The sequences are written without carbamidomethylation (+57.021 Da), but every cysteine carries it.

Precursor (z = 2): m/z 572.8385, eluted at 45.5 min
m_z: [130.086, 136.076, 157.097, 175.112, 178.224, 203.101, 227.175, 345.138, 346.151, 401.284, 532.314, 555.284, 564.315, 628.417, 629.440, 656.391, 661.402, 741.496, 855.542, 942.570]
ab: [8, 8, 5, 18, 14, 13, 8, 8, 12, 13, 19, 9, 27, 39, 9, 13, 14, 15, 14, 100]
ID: TTSNINILIR
Match confidence: confident, 99%
Modifications: none; Formula: C49H89N15O16; Error: +1.1 ppm; Intensity explained: 62%; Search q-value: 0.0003; Protein: Apoptosis inhibitor 5 homolog (cass, Q9V431); Species: Drosophila melanogaster; Precursor neutral mass: 1143.662 Da; Order not fixed by the main ion series: N6-I7, L8-R10
Fragment annotation:
b2	203.101
internal IL	227.175
y3	401.284
p-17^2+	564.315
y5	628.417
y6	741.496
y7	855.542
y8	942.570

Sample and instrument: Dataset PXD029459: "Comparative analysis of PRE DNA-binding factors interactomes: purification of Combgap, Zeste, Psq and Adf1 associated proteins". The sample derives from Drosophila melanogaster. Recorded for this sample: strain: S2 cells; material: nuclear extract; extract: immunoprecipitation eluate. The enzyme used for digestion was trypsin. MS instrument: Orbitrap Fusion Lumos.